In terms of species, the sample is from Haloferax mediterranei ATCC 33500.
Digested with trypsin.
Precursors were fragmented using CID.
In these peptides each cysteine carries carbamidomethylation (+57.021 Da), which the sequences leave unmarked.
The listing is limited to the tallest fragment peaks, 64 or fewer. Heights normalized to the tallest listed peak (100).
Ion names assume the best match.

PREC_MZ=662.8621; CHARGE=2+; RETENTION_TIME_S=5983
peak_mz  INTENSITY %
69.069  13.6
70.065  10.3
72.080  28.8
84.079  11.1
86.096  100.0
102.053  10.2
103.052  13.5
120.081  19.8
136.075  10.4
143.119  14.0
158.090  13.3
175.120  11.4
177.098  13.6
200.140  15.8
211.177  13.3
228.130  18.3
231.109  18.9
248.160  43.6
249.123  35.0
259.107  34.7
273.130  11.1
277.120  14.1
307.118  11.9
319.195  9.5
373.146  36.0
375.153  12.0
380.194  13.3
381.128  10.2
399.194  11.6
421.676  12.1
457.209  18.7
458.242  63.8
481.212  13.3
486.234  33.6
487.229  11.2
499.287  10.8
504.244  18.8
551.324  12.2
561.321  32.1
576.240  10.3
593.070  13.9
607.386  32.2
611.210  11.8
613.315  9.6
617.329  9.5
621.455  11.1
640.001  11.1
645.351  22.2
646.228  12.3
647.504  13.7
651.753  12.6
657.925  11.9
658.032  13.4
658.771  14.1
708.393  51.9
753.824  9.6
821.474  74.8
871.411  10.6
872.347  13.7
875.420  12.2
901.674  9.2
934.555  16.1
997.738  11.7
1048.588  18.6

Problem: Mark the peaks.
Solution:
86.096: imm. L/I
102.053: a1
120.081: imm. F
248.160: y2
249.123: a2
259.107: b2-18
277.120: b2
319.195: y3
373.146: b4-18
486.234: b5-18
504.244: b5
561.321: y5
617.329: b6
708.393: y6
821.474: y7
875.420: b8-18
934.555: y8
1048.588: y10

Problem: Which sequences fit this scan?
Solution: EFGGILFELATK (confident, 99%)

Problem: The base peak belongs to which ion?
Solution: m/z 86.096 corresponds to imm. L/I, i.e. the immonium ion of leucine or isoleucine.

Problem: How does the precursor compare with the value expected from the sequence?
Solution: The calculated value is m/z 662.8610, and the resulting error is +1.7 ppm.

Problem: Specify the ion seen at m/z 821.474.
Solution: It is y7 at m/z 821.474: the last 7 residues (LFELATK), charge 1+.